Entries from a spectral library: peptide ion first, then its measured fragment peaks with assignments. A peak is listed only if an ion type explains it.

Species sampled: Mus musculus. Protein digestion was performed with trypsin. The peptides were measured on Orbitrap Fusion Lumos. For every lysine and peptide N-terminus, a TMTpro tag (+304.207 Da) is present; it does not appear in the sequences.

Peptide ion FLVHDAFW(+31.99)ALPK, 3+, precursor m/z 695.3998
110.071 17 immonium H
120.081 6 immonium F
253.093 10 int. HD
274.689 5 y2++
305.214 9 intact tag
324.130 3 int. HDA
352.161 2 int. VHD
366.144 3 int. FW(+31.99)
437.182 4 int. AFW(+31.99)
451.319 26 y1
452.282 9 b1
548.372 100 y2
565.366 17 b2
636.441 4 a3
661.457 5 y3
664.434 34 b3
667.846 2 b8-H2O++
732.494 4 y4
801.492 15 b4
916.520 62 b5
933.541 2 y5-NH3
950.562 3 y5
987.558 38 b6
1097.634 3 y6
1106.631 9 a7
1134.628 13 b7
1324.699 10 a8
1352.694 28 b8
1423.735 6 b9
Certainty: 90%

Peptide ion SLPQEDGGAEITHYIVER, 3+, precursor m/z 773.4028
110.071 13 immonium H
175.118 15 y1
201.086 4 int. AE
215.138 3 int. IT
226.117 14 int. PQ
230.076 3 int. DGG
239.113 5 int. TH
301.129 3 int. HY
304.160 5 y2
305.213 5 intact tag
315.128 3 int. GGAE
355.160 9 int. PQE
392.245 25 b1
402.175 3 int. THY
403.228 10 y3
470.186 10 int. PQED
477.334 10 a2
487.318 8 b2-H2O
505.329 100 b2
515.259 3 int. ITHY
515.786 3 y8++
516.312 12 y4
527.209 3 int. PQEDG
584.229 2 int. PQEDGG
602.381 6 b3
679.375 27 y5
730.439 27 b4
816.433 33 y6
859.481 14 b5
907.439 4 y16++
917.481 49 y7
974.511 16 b6
1030.564 20 y8
1031.529 7 b7
1070.540 4 b8-H2O
1071.525 3 b8-NH3
1088.551 13 b8
1159.600 21 precursor++
1230.643 9 y10
1287.665 5 y11
1344.686 19 y12
1459.716 12 y13
1588.758 5 y14
1802.884 2 b14
Certainty: 99%

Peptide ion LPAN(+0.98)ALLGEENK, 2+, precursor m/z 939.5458
169.097 2 int. PA
284.124 3 int. PAN(+0.98)
300.156 2 int. N(+0.98)AL
305.214 46 intact tag
355.161 7 int. PAN(+0.98)A
390.304 45 a1
418.299 100 b1
451.320 16 y1
468.244 4 int. PAN(+0.98)AL
515.352 3 b2
558.394 2 a3
565.363 15 y2
586.389 9 b3
694.406 11 y3
701.416 22 b4
772.453 8 b5
823.450 6 y4
862.462 2 y5-H2O
880.470 28 y5
885.538 7 b6
993.555 15 y6
998.620 4 b7
1106.638 10 y7
1159.664 2 y8-H2O
1177.676 28 y8
1184.684 2 b9
1274.695 2 y9-H2O
1292.703 15 y9
1363.742 2 y10
1442.781 3 y11-H2O
1460.794 27 y11
Certainty: 99%